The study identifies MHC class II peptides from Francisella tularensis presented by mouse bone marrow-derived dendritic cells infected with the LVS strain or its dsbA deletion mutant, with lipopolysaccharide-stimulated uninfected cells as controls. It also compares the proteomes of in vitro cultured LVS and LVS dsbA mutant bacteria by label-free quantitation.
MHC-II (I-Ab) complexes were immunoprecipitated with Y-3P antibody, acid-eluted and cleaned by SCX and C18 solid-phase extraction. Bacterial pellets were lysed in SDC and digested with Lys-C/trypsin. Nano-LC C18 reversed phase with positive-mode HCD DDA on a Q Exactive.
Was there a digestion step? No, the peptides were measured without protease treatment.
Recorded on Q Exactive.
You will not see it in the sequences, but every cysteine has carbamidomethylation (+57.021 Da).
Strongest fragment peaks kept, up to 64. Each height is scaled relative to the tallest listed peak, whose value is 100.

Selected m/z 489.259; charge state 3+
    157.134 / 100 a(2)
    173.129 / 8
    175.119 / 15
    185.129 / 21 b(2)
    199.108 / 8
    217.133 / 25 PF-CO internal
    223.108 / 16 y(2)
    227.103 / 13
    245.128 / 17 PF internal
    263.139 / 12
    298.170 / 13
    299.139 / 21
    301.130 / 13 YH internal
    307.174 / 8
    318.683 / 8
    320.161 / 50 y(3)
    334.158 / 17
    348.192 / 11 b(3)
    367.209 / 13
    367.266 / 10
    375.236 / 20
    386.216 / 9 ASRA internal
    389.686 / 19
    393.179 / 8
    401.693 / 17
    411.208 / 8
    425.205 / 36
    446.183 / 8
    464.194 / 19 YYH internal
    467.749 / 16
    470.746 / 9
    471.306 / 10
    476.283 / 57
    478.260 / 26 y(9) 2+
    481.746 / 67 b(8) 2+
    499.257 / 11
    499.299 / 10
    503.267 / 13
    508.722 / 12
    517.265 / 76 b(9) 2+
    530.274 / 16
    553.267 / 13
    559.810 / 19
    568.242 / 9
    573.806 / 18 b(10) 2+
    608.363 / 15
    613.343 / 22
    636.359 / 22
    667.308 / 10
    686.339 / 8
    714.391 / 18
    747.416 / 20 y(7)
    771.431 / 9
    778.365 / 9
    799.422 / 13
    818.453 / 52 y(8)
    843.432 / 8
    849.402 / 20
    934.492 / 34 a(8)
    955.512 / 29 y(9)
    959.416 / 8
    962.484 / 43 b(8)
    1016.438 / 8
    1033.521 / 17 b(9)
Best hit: AIYYHASRAIPFG (99%)
Mods: none
Chemical formula: C70H100N18O17
Share of listed intensity explained: 51%
Bond coverage: 9 of 12
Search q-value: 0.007
From protein: Transmembrane 9 superfamily member 3 (Tm9sf3, Q9ET30)
Residues whose order the peaks leave open: A1-I2, S7-R8, F12-G13